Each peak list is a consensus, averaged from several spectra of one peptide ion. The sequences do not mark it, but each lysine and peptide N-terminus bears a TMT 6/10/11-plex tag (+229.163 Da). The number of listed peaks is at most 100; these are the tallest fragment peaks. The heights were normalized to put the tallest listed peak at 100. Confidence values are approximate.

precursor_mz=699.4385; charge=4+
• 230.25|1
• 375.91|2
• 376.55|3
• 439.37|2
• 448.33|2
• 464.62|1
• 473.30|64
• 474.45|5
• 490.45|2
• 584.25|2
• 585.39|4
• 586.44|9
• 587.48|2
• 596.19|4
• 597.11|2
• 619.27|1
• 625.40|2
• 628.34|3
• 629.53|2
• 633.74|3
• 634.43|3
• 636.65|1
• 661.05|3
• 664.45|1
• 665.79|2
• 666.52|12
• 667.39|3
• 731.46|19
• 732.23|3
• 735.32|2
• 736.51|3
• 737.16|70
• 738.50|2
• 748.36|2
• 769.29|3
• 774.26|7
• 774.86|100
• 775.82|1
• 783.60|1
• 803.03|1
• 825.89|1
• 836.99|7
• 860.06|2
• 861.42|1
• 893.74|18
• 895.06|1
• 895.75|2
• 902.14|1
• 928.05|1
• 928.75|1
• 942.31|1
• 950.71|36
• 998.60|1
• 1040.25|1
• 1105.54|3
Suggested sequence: LLTGVTIAHGGVLPNINPVLLPK [99%]
Chemical formula: C125[13C]8H226N30[15N]2O32
Calculated monoisotopic mass: 2793.7250 Da
Matched intensity: 38%
Bond coverage: 7 of 22
Order not shown by the fragments: L1-G11, V12-L13, P14-N15, P18-L20, P22-K23
Fragment matches:
| m/z | ion |
|---|---|
| 473.30 | y2+ |
| 950.71 | b17++ |
| 731.46 | b13++ |
| 893.74 | b16++ |
| 586.44 | y3+ |
| 836.99 | b15++ |
| 474.45 | y2+ M+1 |
| 587.48 | y3+ M+1 |
| 625.40 | b11++ |
| 895.75 | y6+ |

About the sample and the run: The biological source of the sample is Zea mays. Precursors were fragmented using CID. Fragment masses are of low resolution, good to about 0.5 m/z.